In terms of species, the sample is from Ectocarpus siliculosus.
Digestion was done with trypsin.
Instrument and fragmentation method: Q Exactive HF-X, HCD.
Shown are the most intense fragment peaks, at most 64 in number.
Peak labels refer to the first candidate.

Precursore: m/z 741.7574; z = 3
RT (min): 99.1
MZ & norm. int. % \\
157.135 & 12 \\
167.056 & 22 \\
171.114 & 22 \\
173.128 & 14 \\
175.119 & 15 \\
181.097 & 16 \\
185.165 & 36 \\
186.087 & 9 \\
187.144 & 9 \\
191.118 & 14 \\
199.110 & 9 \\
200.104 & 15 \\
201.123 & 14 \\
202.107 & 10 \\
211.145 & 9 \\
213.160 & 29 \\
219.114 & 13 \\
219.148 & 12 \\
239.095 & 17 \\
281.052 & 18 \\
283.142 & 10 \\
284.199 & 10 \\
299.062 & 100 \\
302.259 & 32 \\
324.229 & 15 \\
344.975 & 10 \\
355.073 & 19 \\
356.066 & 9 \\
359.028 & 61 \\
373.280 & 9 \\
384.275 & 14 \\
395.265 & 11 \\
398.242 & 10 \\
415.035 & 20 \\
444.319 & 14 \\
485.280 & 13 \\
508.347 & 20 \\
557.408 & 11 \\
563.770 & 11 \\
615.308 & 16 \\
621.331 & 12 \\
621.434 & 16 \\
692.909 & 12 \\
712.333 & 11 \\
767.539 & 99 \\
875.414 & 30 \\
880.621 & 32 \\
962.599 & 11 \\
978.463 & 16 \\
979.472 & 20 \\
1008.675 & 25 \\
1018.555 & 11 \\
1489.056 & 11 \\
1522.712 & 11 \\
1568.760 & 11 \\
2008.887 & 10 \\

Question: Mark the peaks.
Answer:
373.280,y3+ +LLK
187.144,y3++
444.319,y4+ +A
557.408,y5+ +I
767.539,y7+ +PL
384.275,y7++
880.621,y8+ +L
1008.675,y9+ +Q
213.160,b2+ +LV
284.199,b3+ +A
398.242,b4+ +N
712.333,b7+ +PGC[Carbamidomethyl]
875.414,b8+ +Y
185.165,a2+
283.142,internal ANP
324.229,internal LPL
395.265,internal PLIA
508.347,internal PLIAL
621.434,internal PLIALL

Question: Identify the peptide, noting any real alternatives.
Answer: LVANPGC[Carbamidomethyl]YPTAAQLPLIALLK
ID confidence: very strong, 99%

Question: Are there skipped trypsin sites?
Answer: No missed cleavages.